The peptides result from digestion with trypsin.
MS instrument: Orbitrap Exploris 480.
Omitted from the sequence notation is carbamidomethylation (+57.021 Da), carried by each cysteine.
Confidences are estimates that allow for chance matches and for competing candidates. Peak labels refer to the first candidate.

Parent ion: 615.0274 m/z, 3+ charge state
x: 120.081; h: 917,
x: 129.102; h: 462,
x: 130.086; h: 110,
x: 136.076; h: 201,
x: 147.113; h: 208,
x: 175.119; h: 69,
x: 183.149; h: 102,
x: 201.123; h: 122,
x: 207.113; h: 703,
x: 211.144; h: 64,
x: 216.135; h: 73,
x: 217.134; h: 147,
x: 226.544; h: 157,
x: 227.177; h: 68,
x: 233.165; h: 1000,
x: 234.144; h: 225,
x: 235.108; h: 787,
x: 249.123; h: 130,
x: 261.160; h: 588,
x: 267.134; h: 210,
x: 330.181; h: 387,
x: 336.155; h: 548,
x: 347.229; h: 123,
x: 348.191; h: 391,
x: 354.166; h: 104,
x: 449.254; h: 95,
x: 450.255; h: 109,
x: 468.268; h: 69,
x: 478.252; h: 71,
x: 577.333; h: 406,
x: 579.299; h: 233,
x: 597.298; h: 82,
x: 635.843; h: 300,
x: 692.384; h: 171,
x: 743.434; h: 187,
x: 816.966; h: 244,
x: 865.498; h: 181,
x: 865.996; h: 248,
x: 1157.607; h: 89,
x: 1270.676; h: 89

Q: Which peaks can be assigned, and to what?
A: 147.113 y1 +K, 234.144 y2 +S, 347.229 y3 +L, 743.434 y13 2+, 816.966 y14 2+ +F, 865.498 y15 2+ +P, 577.333 y15 3+, 211.144 b2 +IP, 1270.676 b11, 635.843 b11 2+, 692.384 b12 2+ +I, 129.102 y1-H2O, 130.086 y1-NH3, 216.135 y2-H2O, 183.149 a2, 120.081 imm. F, 865.996 y15 2+ isotope

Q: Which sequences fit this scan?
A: IPFKDRDVALDIILSK
How sure: 98%